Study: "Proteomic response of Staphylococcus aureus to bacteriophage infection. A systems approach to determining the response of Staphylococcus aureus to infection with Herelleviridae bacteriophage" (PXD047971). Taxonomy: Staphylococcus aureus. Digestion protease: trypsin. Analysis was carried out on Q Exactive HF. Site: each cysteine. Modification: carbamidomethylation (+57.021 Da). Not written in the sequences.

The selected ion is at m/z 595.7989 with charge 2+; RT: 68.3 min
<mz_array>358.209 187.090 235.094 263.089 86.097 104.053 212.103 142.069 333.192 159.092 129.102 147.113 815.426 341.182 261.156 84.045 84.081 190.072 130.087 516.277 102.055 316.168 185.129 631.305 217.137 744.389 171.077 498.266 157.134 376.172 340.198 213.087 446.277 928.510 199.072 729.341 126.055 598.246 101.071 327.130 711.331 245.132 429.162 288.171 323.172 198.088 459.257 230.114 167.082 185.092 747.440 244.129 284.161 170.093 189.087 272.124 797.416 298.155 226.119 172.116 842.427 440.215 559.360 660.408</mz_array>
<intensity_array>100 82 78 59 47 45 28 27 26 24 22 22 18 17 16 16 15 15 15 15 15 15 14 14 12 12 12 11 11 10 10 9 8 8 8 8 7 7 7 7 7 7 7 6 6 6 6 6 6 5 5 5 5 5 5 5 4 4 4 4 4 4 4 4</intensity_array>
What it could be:
* MMIALDGTPNK: very strong, 99%
Mods: none; Molecular formula: C50H87N13O16S2; Precursor error: -0.2 ppm; Bond coverage: 9 of 10; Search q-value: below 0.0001; Precursor neutral mass: 1189.583 Da; Stretches of unproven order: none
What each peak is:
m/z 147.11: y1
m/z 261.16: y2
m/z 358.21: y3
m/z 459.26: y4
m/z 516.28: y5
m/z 631.31: y6
m/z 744.39: y7
m/z 815.43: y8
m/z 928.51: y9
m/z 263.09: b2
m/z 376.17: b3
m/z 129.10: y1-H2O
m/z 130.09: y1-NH3
m/z 244.13: y2-NH3
m/z 340.20: y3-H2O
m/z 341.18: y3-NH3
m/z 498.27: y5-H2O
m/z 797.42: y8-H2O
m/z 235.09: a2
m/z 157.13: IA-CO internal
m/z 185.13: IA internal
m/z 212.10: PN internal
m/z 217.14: MI-CO internal
m/z 245.13: MI internal
m/z 316.17: MIA internal
m/z 84.08: immonium K-NH3
m/z 86.10: immonium L/I
m/z 104.05: immonium M